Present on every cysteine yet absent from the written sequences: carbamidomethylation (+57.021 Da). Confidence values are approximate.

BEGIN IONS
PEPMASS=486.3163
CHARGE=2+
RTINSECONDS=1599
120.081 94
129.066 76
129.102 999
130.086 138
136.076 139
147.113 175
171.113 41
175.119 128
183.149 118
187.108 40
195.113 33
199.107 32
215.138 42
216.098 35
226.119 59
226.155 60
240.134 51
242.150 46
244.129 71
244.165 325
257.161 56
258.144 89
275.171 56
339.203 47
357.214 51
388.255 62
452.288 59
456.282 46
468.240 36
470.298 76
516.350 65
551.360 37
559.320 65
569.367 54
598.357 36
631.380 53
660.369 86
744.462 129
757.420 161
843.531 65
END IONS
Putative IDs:
1) KVLDKLQK - 0.99
Theoretical neutral mass: 970.6175 Da; Precursor error: +0.5 ppm; Bond coverage: 7 of 7; From protein: Pyruvate, phosphate dikinase (TDE_0844, Q73PF5); Protein positions: 578-585; Taxon: Treponema denticola; Stretches of unproven order: none
Annotation: 129.10 = y1-18, 130.09 = y1-17, 147.11 = y1, 257.16 = y2-18, 258.14 = y2-17, 275.17 = y2, 357.21 = internal LDK, 388.26 = y3, 456.28 = b4, 470.30 = internal LDKL, 516.35 = y4, 631.38 = y5, 744.46 = y6, 843.53 = y7

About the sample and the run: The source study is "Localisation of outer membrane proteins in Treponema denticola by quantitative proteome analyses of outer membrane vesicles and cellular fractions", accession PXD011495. Sample origin: Treponema denticola ATCC 35405. Sample details: strain: ATCC 35405. Digest: trypsin. The mass spectrometer was Q Exactive.